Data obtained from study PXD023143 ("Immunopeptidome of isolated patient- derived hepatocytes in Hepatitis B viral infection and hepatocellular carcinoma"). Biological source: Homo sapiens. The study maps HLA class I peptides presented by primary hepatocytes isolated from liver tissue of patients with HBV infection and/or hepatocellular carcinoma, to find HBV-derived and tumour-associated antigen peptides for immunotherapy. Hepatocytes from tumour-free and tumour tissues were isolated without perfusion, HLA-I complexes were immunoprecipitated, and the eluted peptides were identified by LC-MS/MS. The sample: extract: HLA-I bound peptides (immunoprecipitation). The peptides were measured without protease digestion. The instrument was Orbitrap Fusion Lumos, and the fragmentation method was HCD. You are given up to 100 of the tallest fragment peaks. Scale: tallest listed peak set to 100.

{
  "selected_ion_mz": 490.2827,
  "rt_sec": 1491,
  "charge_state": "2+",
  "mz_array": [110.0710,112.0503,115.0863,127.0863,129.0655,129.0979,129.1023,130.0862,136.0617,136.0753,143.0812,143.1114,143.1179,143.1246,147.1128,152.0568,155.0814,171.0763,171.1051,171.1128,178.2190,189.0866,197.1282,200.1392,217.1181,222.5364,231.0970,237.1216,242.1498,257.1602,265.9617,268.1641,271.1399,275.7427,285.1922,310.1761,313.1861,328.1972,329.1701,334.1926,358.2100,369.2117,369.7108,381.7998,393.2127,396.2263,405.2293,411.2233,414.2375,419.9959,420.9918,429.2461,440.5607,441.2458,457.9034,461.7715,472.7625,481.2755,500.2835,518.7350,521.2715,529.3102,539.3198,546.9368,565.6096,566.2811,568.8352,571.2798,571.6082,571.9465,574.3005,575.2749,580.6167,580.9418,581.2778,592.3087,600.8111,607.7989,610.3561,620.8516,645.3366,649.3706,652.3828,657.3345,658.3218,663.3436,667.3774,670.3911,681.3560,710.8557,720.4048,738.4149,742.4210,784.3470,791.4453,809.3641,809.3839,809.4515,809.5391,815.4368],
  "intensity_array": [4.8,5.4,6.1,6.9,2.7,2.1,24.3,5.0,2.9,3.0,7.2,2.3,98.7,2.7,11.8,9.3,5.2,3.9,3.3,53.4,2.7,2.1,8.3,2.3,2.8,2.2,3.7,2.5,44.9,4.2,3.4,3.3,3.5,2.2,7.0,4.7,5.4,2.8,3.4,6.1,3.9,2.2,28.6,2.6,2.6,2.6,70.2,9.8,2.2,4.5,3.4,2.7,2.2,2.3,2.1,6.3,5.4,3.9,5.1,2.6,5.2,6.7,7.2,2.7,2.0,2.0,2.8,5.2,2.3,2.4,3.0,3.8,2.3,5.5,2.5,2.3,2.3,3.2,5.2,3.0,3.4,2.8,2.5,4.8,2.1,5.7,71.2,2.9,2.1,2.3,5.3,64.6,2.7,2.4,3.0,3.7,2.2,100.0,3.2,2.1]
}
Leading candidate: GLAAGAKTYK
Confidence: 99%
Theoretical neutral mass: 978.5498 Da | Precursor mass error: +1.0 ppm | Explained intensity: 76% | Bonds covered: 9 of 9 | Species: Homo sapiens | Observed mass: 978.551 Da
Peak assignments: internal AA-CO at 115.0863, internal AG at 129.0655, y1-H2O at 129.1023, y1-NH3 at 130.0862, imm. Y at 136.0753, internal AA at 143.0812, a2 at 143.1179, y1 at 147.1128, b2 at 171.1128, internal AK at 200.1392, b3 at 242.1498, internal GAK at 257.1602, internal AAGA at 271.1399, a4 at 285.1922, y2 at 310.1761, b4 at 313.1861, internal AGAK at 328.1972, y6(2+) at 334.1926, internal GAKT at 358.2100, y7(2+) at 369.7108, y3-H2O at 393.2127, y8-H2O(2+) at 396.2263, y8(2+) at 405.2293, y3 at 411.2233, b6 at 441.2458, y9(2+) at 461.7715, parent-H2O(2+) at 481.2755, y4 at 539.3198, y5 at 610.3561, y6-H2O at 649.3706, b8-H2O at 652.3828, y6 at 667.3774, b8 at 670.3911, y7-H2O at 720.4048, y7 at 738.4149, y8-H2O at 791.4453, y8 at 809.4515, b9-H2O at 815.4368